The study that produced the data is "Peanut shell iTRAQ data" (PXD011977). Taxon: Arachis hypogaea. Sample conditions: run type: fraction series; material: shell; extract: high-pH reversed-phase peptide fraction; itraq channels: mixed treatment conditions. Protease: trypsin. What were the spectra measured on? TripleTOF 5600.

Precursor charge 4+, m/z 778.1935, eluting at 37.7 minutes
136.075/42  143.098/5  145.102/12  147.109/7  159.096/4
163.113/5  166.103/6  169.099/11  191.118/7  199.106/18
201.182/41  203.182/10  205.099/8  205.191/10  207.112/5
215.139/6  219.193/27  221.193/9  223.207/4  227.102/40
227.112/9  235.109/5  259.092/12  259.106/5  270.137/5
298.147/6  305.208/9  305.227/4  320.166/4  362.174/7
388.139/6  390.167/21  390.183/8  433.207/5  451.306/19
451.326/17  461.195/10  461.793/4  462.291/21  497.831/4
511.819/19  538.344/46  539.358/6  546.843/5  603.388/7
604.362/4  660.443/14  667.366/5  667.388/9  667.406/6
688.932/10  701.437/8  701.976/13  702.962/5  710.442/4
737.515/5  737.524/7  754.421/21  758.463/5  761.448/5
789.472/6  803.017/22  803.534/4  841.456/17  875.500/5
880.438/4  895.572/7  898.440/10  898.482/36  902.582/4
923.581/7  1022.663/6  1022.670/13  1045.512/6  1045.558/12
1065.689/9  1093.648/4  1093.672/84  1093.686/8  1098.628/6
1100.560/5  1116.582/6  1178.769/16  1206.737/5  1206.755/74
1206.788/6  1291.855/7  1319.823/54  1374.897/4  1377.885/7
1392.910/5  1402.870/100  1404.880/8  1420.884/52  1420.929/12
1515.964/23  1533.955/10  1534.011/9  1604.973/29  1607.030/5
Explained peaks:
  451.326 y1
  538.344 y2
  667.388 y3
  754.421 y4
  841.456 y5
  898.482 y6
  1045.558 y7
  1116.582 y8
  737.515 b1
  923.581 b3
  462.291 b3²⁺
  1022.663 b4
  511.819 b4²⁺
  1093.686 b5
  1206.755 b6
  1420.884 b8
  1533.955 b9
  803.017 b10²⁺
  1402.870 b8-H2O
  1515.964 b9-H2O
  895.572 a3
  1065.689 a5
  1178.769 a6
  1392.910 a8
  169.099 AP internal
  199.106 PE-CO internal
  205.099 FG internal
  207.112 YA-CO internal
  215.139 LT internal
  227.102 PE internal
  235.109 YA internal
  390.167 PEY internal
  136.075 imm Y
Possible identities: {"[+304.2054]-K[+304.2054]GEVALLTIAPEYAFGSSESK[+304.2054]": "99%"}
PTMs: an iTRAQ 8-plex tag on the N-terminus, an iTRAQ 8-plex tag on K1 and an iTRAQ 8-plex tag on K21
Calculated mass: 3108.7475 Da
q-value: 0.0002
Observed mass: 3108.745 Da